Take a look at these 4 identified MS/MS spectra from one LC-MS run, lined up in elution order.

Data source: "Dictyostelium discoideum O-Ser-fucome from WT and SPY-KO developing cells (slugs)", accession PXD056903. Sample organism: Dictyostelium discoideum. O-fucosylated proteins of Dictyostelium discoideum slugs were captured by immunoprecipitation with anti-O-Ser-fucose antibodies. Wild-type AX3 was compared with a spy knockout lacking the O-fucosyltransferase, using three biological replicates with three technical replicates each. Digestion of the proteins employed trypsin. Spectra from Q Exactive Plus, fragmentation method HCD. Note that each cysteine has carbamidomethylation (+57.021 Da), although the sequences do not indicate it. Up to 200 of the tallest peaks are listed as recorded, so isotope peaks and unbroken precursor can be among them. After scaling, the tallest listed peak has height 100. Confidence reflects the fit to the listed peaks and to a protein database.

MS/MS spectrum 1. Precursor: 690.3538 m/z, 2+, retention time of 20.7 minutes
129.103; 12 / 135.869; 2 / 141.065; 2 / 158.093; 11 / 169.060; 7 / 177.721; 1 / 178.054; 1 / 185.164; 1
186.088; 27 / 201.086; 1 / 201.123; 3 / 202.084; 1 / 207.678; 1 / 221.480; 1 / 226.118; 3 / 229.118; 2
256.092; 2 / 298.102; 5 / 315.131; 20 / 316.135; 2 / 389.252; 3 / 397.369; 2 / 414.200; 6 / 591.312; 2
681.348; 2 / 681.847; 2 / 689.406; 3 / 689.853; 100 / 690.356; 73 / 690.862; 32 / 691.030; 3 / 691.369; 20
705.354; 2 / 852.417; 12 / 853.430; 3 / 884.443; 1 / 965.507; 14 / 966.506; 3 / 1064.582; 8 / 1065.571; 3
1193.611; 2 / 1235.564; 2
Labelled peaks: 389.252 -> y3, 591.312 -> y5, 705.354 -> y6, 852.417 -> y7, 965.507 -> y8, 1064.582 -> y9, 1193.611 -> y10, 186.088 -> b2, 315.131 -> b3, 414.200 -> b4, 129.103 -> y1-18, 169.060 -> b2-17, 298.102 -> b3-17, 158.093 -> a2, 689.853 -> precursor(2+), 201.086 -> int. AE, 201.123 -> int. EV-28, 202.084 -> int. NS, 229.118 -> int. EV, 316.135 -> b3 isotope, 690.356 -> precursor(2+) isotope, 690.862 -> precursor(2+) 2nd isotope, 691.369 -> precursor(2+) 3rd isotope, 966.506 -> y8 isotope
Candidate peptides:
1. NAEVIFNSDNKK with an M+1 precursor (confident)

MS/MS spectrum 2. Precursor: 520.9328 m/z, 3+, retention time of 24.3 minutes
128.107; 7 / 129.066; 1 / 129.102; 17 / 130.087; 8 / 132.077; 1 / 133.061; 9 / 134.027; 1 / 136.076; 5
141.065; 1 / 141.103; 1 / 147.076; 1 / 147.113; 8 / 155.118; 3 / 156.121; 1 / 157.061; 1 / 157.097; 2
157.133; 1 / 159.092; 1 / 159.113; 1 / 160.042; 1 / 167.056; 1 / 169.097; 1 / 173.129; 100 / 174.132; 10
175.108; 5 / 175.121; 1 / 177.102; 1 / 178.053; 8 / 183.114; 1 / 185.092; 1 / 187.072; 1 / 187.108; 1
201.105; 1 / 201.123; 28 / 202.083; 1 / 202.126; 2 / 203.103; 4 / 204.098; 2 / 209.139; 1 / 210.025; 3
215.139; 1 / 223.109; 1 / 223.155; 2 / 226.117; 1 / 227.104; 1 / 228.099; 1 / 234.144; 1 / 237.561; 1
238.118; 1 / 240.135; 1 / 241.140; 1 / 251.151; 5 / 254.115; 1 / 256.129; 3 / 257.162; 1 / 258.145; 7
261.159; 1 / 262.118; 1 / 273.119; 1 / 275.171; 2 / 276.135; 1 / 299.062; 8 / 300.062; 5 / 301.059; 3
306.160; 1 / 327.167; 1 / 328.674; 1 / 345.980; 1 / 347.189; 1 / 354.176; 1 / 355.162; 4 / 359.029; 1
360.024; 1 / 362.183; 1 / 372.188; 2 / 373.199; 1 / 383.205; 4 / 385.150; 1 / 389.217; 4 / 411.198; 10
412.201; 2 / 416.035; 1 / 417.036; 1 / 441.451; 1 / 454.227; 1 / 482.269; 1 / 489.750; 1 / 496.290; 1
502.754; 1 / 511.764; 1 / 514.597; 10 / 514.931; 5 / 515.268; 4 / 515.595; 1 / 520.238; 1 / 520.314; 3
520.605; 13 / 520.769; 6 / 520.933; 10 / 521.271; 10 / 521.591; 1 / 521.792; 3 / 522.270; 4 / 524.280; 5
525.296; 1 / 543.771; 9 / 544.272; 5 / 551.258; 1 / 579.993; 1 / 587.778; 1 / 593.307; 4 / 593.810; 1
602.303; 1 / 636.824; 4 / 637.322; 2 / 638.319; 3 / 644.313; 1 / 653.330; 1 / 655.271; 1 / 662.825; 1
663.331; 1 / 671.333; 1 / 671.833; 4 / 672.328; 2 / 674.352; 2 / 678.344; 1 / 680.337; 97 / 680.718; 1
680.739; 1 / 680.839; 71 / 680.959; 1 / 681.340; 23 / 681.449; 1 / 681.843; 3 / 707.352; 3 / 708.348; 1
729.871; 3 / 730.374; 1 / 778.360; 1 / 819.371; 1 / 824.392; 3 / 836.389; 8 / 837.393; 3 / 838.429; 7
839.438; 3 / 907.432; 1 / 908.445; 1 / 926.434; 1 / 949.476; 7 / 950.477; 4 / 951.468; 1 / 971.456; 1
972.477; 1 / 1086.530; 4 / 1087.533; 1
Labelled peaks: 147.113 -> y1, 275.171 -> y2, 389.217 -> y3, 593.307 -> y5, 707.352 -> y6, 354.176 -> y6(2+), 836.389 -> y7, 949.476 -> y8, 1086.530 -> y9, 543.771 -> y9(2+), 636.824 -> y11(2+), 680.337 -> y12(2+), 729.871 -> y13(2+), 201.123 -> b2, 306.160 -> b6(2+), 129.102 -> y1-18, 130.087 -> y1-17, 257.162 -> y2-18, 258.145 -> y2-17, 372.188 -> y3-17, 819.371 -> y7-17, 671.333 -> y12-18(2+), 671.833 -> y12-17(2+), 183.114 -> b2-18, 173.129 -> a2, 514.597 -> precursor-18(3+), 159.113 -> int. VS-28, 169.097 -> int. VS-18, 187.108 -> int. VS, 223.155 -> int. HL-28, 251.151 -> int. HL, 262.118 -> int. FN, 411.198 -> int. SSVH, 174.132 -> a2 isotope, 202.126 -> b2 isotope, 412.201 -> int. SSVH isotope, 514.931 -> precursor-18(3+) isotope, 515.268 -> precursor-18(3+) 2nd isotope, 544.272 -> y9(2+) isotope, 637.322 -> y11(2+) isotope, 672.328 -> y12-17(2+) isotope, 680.839 -> y12(2+) isotope, 681.340 -> y12(2+) 2nd isotope, 681.843 -> y12(2+) 3rd isotope, 730.374 -> y13(2+) isotope, 837.393 -> y7 isotope, 950.477 -> y8 isotope, 1087.533 -> y9 isotope
Candidate peptides:
1. TVSSVHLENGFNQK with an M+1 precursor (confident)

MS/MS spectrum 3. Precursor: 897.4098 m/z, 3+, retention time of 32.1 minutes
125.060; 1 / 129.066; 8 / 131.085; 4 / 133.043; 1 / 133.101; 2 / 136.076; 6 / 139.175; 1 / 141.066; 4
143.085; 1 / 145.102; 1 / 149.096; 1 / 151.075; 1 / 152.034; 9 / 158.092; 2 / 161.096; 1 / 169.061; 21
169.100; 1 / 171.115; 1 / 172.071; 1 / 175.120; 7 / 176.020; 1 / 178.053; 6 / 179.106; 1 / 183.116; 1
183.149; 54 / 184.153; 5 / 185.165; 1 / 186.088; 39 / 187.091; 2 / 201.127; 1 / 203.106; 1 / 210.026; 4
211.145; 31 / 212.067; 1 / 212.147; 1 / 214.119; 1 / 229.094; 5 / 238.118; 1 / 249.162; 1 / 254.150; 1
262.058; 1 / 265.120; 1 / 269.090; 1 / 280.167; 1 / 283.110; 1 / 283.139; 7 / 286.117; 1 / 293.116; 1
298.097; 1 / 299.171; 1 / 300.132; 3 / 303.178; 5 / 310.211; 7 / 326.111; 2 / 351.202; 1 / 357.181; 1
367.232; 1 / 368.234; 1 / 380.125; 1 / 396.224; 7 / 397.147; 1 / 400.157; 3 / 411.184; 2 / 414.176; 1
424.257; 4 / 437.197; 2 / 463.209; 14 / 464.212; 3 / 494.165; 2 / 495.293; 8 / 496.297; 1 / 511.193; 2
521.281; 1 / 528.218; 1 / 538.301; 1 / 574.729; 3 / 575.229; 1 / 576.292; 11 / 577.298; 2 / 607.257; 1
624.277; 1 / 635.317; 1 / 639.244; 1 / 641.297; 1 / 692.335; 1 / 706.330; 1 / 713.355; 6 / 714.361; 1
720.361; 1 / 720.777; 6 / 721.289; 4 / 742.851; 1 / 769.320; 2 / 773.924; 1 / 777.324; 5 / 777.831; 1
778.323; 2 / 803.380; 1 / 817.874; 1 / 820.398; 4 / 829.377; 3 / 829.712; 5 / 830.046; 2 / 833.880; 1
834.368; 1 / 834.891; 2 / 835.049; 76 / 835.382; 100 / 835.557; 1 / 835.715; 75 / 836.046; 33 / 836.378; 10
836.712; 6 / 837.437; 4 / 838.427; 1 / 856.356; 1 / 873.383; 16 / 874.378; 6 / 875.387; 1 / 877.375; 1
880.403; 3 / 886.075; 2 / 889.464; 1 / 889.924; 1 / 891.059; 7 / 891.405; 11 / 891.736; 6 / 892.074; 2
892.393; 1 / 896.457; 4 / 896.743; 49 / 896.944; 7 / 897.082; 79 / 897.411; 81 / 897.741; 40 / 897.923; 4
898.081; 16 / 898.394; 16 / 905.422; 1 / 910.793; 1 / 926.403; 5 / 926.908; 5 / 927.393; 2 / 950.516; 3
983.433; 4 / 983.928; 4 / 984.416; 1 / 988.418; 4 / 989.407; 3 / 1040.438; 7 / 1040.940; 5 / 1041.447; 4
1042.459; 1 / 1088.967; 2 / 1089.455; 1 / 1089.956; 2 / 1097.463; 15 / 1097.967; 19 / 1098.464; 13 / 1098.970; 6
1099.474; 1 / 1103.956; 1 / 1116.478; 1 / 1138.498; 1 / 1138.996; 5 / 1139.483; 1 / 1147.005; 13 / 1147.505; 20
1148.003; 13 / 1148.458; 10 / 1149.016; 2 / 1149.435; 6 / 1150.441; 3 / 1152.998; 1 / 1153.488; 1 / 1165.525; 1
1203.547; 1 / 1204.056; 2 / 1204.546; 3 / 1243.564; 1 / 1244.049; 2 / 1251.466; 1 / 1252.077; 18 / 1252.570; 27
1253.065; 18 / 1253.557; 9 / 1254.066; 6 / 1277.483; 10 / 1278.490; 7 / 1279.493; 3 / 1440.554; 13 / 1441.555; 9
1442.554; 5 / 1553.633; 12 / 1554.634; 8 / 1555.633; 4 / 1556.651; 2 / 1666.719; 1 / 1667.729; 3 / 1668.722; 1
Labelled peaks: 175.120 -> y1, 303.178 -> y2, 463.209 -> y3, 576.292 -> y4, 713.355 -> y5, 357.181 -> y5(2+), 873.383 -> y6, 437.197 -> y6(2+), 988.418 -> y7, 1148.458 -> y8, 574.729 -> y8(2+), 1277.483 -> y9, 639.244 -> y9(2+), 1440.554 -> y10, 720.777 -> y10(2+), 1553.633 -> y11, 777.324 -> y11(2+), 1666.719 -> y12, 926.403 -> y14(2+), 983.433 -> y15(2+), 1040.438 -> y16(2+), 1097.463 -> y17(2+), 1147.005 -> y18(2+), 1203.547 -> y19(2+), 1252.077 -> y20(2+), 835.049 -> y20(3+), 186.088 -> b2, 283.139 -> b3, 396.224 -> b4, 495.293 -> b5, 837.437 -> b8, 856.356 -> y6-17, 1088.967 -> y17-17(2+), 1138.498 -> y18-17(2+), 1243.564 -> y20-17(2+), 169.061 -> b2-17, 820.398 -> b8-17, 158.092 -> a2, 891.059 -> precursor-17(3+), 896.743 -> precursor(3+), 172.071 -> int. NG, 183.149 -> int. PI-28, 211.145 -> int. PI, 214.119 -> int. VN, 229.094 -> int. NN, 265.120 -> int. YE-28, 286.117 -> int. NNG, 293.116 -> int. YE, 298.097 -> int. CH, 299.171 -> int. GQI, 300.132 -> int. NGQ, 310.211 -> int. PIV, 400.157 -> int. NNNG, 411.184 -> int. CHL, 414.176 -> int. NNGQ, 424.257 -> int. PIVN, 538.301 -> int. PIVNN, 133.043 -> imm C(cam), 136.076 -> imm Y, 184.153 -> int. PI-28 isotope, 187.091 -> b2 isotope, 212.147 -> int. PI isotope, 464.212 -> y3 isotope, 496.297 -> b5 isotope, 575.229 -> y8(2+) isotope, 577.298 -> y4 isotope, 714.361 -> y5 isotope, 777.831 -> y11(2+) isotope, 835.382 -> y20(3+) isotope, 835.715 -> y20(3+) 2nd isotope, 836.046 -> y20(3+) 3rd isotope, 897.082 -> precursor(3+) isotope, 897.411 -> precursor(3+) 2nd isotope, 897.741 -> precursor(3+) 3rd isotope, 926.908 -> y14(2+) isotope, 983.928 -> y15(2+) isotope, 1040.940 -> y16(2+) isotope, 1041.447 -> y16(2+) 2nd isotope, 1097.967 -> y17(2+) isotope, 1098.464 -> y17(2+) 2nd isotope, 1098.970 -> y17(2+) 3rd isotope, 1138.996 -> y18-17(2+) isotope, 1147.505 -> y18(2+) isotope, 1148.003 -> y18(2+) 2nd isotope, 1204.056 -> y19(2+) isotope, 1252.570 -> y20(2+) isotope, 1253.065 -> y20(2+) 2nd isotope, 1253.557 -> y20(2+) 3rd isotope, 1278.490 -> y9 isotope, 1279.493 -> y9 2nd isotope, 1441.555 -> y10 isotope, 1442.554 -> y10 2nd isotope, 1554.634 -> y11 isotope, 1555.633 -> y11 2nd isotope, 1667.729 -> y12 isotope, 1668.722 -> y12 2nd isotope
Candidate peptides:
1. GQPIVNNNGQILYECDCHLCQR with an M+2 precursor (confident)

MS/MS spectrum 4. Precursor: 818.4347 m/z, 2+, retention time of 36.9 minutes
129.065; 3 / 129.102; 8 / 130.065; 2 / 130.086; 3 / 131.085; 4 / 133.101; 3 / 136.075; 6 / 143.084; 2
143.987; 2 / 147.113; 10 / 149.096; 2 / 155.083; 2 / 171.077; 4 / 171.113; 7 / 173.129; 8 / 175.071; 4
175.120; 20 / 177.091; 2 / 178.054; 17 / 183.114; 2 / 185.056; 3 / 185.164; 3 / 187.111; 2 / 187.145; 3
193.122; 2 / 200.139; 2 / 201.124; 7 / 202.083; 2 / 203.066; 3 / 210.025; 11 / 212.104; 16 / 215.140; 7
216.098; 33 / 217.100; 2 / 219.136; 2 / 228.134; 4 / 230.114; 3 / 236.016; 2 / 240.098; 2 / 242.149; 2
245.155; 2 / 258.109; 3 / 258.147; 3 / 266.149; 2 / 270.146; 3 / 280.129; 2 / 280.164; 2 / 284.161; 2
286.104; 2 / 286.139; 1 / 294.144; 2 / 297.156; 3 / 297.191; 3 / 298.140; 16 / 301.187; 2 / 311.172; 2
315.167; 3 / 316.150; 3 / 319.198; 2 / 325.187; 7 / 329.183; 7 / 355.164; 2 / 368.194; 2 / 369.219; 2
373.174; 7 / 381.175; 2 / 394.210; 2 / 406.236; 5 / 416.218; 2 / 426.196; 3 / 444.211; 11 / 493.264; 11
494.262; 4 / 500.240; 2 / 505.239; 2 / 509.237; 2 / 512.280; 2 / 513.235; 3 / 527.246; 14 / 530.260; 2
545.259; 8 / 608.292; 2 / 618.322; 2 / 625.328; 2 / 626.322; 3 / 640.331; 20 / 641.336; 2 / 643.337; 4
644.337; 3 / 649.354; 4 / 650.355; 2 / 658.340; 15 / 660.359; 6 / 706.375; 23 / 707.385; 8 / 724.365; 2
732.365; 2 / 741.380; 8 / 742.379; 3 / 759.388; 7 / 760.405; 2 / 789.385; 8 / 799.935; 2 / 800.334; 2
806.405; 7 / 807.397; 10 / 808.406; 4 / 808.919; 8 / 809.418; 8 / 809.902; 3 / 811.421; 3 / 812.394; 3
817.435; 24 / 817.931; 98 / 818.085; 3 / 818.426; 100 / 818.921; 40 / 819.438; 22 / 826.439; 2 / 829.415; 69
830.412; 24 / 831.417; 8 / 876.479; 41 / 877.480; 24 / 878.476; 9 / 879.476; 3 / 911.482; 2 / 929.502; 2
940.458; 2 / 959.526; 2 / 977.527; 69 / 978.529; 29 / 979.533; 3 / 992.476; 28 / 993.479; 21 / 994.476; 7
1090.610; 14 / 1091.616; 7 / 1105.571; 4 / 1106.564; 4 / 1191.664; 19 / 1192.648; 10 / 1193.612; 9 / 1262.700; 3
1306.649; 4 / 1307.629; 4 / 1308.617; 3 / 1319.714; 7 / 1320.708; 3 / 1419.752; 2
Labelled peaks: 147.113 -> y1, 319.198 -> y3, 406.236 -> y4, 493.264 -> y5, 649.354 -> y7, 706.375 -> y8, 876.479 -> y10, 977.527 -> y11, 1090.610 -> y12, 1191.664 -> y13, 1262.700 -> y14, 1319.714 -> y15, 660.359 -> y15(2+), 203.066 -> b2, 316.150 -> b3, 373.174 -> b4, 444.211 -> b5, 545.259 -> b6, 658.340 -> b7, 759.388 -> b8, 929.502 -> b10, 129.102 -> y1-18, 130.086 -> y1-17, 200.139 -> y2-18, 201.124 -> y2-17, 301.187 -> y3-18, 959.526 -> y11-18, 185.056 -> b2-18, 298.140 -> b3-18, 355.164 -> b4-18, 426.196 -> b5-18, 527.246 -> b6-18, 640.331 -> b7-18, 741.380 -> b8-18, 911.482 -> b10-18, 175.071 -> a2, 808.919 -> precursor-18(2+), 817.931 -> precursor(2+), 129.065 -> int. GA, 171.113 -> int. LG, 187.145 -> int. TI-28, 212.104 -> int. GAT-18, 215.140 -> int. TI, 228.134 -> int. GLG, 230.114 -> int. GAT, 242.149 -> int. LGA, 258.147 -> int. SLG, 329.183 -> int. SLGA, 641.336 -> b7-18 isotope, 650.355 -> y7 isotope, 742.379 -> b8-18 isotope, 809.418 -> precursor-18(2+) isotope, 818.426 -> precursor(2+) isotope, 818.921 -> precursor(2+) 2nd isotope, 877.480 -> y10 isotope, 878.476 -> y10 2nd isotope, 879.476 -> y10 3rd isotope, 978.529 -> y11 isotope, 979.533 -> y11 2nd isotope, 1091.616 -> y12 isotope, 1320.708 -> y15 isotope
Candidate peptides:
1. DSLGATITGLGGVSSTAK with an M+1 precursor (confident)